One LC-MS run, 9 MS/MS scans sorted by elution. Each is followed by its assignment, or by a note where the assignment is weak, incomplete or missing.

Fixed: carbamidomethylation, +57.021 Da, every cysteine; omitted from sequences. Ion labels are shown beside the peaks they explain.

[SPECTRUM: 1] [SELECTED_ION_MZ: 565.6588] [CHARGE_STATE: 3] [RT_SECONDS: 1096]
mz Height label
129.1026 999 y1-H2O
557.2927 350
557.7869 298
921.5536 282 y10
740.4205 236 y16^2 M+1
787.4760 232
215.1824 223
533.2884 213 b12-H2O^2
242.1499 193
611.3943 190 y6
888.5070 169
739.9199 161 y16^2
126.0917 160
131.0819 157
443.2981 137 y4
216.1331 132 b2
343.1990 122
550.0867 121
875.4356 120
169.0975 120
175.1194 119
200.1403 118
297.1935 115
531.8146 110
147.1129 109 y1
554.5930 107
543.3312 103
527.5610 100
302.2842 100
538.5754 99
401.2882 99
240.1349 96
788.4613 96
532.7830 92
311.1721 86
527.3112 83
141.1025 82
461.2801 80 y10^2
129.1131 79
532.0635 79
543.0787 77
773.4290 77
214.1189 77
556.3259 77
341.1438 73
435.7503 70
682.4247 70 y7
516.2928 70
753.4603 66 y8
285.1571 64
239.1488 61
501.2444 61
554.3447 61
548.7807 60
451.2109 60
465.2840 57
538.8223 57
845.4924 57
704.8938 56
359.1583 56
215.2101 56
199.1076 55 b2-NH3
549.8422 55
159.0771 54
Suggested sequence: SKADTAAKPAAAPAPAKK with an M+1 precursor
Chance of being right: 90%
Mods: none; Backbone bonds with an ion: 7 of 17; Order not fixed by the main ion series: S1-K2, A3-K8, P9-A10, P13-A14, P15-K17

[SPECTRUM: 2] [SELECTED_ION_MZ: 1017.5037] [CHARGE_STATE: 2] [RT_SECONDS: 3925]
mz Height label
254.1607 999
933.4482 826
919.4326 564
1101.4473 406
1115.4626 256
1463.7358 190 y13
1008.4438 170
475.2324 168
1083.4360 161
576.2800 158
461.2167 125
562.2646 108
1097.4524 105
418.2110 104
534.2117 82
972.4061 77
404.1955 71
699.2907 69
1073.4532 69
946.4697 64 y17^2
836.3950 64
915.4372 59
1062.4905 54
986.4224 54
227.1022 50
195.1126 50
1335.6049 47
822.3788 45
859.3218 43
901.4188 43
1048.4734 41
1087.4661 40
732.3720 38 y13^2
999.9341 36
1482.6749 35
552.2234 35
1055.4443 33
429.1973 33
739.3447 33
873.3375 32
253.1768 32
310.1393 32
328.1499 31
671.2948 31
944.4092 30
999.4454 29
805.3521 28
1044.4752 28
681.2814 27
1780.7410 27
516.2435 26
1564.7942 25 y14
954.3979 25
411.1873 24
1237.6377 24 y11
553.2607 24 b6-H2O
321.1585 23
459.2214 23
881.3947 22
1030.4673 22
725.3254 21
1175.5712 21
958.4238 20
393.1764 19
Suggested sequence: AAPETTPEGDDTYTLVVVR
Chance of being right: 50%

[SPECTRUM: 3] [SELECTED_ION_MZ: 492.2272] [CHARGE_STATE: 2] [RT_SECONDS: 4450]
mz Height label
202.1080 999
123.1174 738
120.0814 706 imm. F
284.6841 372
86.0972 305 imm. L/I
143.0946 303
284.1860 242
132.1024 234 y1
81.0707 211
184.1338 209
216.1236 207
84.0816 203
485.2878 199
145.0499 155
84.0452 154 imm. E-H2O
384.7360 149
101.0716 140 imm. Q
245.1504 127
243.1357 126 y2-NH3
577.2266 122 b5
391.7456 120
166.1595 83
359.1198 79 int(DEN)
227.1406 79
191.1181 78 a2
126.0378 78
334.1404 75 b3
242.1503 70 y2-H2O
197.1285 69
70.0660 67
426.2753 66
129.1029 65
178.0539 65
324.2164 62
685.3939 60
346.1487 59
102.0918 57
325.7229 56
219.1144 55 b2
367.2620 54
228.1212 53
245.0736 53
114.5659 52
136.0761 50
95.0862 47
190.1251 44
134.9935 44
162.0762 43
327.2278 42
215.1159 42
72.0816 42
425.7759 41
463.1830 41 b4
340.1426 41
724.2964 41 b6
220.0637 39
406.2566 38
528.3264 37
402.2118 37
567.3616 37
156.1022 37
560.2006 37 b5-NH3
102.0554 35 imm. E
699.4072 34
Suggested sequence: FADENFQL
Chance of being right: 85%
Mods: none; Backbone bonds with an ion: 6 of 7; Order not fixed by the main ion series: F1-A2

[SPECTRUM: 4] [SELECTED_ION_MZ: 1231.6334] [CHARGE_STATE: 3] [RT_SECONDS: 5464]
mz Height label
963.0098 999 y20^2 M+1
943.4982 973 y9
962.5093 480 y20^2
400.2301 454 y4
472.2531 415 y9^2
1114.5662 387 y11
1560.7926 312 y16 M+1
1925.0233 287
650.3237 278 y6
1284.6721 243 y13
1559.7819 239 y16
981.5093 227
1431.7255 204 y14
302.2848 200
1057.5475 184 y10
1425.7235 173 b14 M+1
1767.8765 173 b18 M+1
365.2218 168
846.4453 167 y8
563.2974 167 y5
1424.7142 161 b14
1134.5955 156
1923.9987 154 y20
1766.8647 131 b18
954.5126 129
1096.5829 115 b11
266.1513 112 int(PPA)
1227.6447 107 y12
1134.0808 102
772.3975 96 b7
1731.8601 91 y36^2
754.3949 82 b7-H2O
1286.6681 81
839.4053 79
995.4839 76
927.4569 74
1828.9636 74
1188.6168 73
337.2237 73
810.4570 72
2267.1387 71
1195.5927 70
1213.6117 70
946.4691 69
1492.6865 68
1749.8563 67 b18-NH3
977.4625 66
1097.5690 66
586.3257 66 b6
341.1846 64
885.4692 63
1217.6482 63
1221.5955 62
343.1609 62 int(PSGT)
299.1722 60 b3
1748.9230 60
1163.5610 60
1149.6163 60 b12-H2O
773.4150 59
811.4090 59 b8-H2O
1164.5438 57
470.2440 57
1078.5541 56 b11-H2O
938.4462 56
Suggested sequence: VQASTVWGGPIAQEPSGTPPAVGAFGLGNPPVSYPAGR with an M+3 precursor
Chance of being right: 90%
Mods: none; Backbone bonds with an ion: 18 of 37; Order not fixed by the main ion series: V1-Q2, S4-V6, G8-I11, A12-E14, P15-T18, P19-V22, G23-A24, P31-V32, P35-R38

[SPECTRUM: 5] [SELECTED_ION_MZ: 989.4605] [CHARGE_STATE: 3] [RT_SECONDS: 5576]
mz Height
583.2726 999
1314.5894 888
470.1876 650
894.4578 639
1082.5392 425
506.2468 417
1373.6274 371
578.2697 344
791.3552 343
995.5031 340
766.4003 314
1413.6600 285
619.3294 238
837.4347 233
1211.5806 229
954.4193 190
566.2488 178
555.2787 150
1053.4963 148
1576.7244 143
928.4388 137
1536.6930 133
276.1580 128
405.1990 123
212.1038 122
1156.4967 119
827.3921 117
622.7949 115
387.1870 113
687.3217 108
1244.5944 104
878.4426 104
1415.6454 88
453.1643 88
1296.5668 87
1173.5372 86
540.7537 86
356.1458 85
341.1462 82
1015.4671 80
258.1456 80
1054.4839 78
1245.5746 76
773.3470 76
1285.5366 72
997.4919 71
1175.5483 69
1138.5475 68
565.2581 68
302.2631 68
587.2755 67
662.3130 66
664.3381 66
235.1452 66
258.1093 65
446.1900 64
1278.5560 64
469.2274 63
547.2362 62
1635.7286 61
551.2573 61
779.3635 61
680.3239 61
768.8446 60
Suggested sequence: none found

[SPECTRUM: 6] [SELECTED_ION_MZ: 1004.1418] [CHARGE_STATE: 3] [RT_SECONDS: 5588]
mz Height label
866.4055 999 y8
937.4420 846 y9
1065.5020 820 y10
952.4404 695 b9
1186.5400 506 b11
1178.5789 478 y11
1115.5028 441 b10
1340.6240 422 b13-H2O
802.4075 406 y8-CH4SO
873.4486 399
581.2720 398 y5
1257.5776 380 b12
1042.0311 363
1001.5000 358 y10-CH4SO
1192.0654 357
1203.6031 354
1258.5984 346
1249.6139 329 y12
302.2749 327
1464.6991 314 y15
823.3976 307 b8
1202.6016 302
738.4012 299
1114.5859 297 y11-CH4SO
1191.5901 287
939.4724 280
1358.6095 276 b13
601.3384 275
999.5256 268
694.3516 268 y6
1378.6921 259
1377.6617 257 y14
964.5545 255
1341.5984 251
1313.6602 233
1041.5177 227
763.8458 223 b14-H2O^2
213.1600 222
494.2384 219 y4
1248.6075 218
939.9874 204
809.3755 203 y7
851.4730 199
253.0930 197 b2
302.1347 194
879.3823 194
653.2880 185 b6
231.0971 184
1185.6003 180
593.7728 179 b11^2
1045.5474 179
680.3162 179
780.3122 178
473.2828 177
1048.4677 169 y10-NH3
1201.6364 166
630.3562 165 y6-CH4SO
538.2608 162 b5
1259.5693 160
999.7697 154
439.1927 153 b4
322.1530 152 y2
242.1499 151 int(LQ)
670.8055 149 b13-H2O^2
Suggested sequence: DHSVVDGLEYAATWSGAALQAGDLSTAM(ox)R with an M+2 precursor
Chance of being right: 99%
Mods: oxidation on M28; Backbone bonds with an ion: 22 of 28; Order not fixed by the main ion series: D1-H2, S3-V4, G7-L8, G16-A17, T26-A27, M28-R29

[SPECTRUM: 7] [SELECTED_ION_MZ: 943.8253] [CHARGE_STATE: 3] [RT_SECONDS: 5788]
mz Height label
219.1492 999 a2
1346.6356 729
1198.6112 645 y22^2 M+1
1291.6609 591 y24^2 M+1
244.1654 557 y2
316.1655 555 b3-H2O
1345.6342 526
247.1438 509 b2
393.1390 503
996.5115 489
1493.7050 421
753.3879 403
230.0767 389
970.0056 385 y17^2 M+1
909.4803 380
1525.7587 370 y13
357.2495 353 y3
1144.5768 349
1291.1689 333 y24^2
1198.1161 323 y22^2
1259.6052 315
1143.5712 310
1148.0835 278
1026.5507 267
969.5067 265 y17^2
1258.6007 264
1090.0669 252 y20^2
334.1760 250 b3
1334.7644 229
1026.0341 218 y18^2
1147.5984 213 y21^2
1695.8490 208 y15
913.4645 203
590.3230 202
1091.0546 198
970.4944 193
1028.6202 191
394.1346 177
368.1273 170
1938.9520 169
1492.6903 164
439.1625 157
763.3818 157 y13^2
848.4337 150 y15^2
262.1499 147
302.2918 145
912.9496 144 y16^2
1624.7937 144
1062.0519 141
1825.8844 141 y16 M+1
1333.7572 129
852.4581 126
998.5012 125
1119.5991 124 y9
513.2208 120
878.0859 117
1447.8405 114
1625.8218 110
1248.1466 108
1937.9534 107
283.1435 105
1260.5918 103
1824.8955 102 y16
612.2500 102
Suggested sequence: FVSVTDGAILEAVGSFDNLRYTDLPK with an M+2 precursor
Chance of being right: 99%
Mods: none; Backbone bonds with an ion: 13 of 25; Order not fixed by the main ion series: F1-V2, G7-A8, A12-V13, G14-D17, N18-D23, P25-K26

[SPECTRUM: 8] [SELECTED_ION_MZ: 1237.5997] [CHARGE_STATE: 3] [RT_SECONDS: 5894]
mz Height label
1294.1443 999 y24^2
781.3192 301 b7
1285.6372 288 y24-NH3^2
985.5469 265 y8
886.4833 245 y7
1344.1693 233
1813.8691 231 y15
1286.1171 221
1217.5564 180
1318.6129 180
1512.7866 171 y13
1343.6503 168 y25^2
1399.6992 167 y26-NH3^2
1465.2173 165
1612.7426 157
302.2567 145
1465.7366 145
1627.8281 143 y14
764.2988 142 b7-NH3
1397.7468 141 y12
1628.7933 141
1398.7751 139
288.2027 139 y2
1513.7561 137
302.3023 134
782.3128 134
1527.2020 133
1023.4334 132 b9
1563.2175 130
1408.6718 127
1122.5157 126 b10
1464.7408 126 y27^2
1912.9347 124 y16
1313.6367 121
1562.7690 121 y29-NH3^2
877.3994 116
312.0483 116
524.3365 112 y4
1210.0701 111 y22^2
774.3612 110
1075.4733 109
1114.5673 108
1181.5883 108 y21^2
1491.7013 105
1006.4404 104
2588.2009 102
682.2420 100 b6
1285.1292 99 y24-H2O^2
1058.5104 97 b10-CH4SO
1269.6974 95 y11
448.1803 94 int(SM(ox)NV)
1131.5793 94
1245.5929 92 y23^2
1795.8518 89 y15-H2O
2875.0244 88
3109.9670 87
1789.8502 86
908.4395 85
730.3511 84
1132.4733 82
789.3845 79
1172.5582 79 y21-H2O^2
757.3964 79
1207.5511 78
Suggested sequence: DAFSM(ox)NVLEVPAGTGSGFVWDDQGNIVTNFHVIR with an M+2 precursor
Chance of being right: 99%
Mods: oxidation on M5; Backbone bonds with an ion: 17 of 33; Order not fixed by the main ion series: D1-N6, L8-E9, T14-F18, G24-I26, T28-F30, H31-V32, I33-R34

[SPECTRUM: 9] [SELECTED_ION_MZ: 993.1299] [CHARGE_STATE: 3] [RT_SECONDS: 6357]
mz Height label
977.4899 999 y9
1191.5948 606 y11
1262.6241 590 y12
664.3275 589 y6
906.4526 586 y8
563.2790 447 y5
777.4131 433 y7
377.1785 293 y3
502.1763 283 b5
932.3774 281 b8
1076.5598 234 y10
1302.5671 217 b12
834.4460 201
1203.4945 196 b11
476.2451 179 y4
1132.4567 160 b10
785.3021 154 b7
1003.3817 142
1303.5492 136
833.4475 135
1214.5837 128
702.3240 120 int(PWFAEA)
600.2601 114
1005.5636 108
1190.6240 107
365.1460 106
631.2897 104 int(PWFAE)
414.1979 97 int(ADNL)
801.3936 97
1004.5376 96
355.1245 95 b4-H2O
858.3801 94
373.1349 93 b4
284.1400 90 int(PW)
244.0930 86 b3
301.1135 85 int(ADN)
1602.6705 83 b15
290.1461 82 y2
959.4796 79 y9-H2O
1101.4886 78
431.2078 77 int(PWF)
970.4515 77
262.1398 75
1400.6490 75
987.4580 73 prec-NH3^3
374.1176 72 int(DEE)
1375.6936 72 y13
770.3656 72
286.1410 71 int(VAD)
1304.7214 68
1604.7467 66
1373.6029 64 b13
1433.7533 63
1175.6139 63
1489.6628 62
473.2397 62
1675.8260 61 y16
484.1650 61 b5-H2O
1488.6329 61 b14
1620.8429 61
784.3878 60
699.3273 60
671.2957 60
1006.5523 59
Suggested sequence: AGDEEPWFAEAVADNLADVAELTSVSDR
Chance of being right: 99%
Mods: none; Backbone bonds with an ion: 22 of 27; Order not fixed by the main ion series: A1-D3, P6-W7, A9-E10, D27-R28

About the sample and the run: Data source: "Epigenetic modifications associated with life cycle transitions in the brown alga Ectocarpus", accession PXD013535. The sample under study is from Ectocarpus siliculosus. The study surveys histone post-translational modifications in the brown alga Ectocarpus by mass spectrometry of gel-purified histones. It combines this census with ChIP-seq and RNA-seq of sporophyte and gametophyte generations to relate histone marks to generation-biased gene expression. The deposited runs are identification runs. Recorded for this sample: strain: Ec32; material: histones from isolated nuclei; extract: acid-extracted histones, SDS-PAGE gel band, protease digest. Digest: trypsin. The instrument was Q Exactive HF-X, and the fragmentation method was HCD.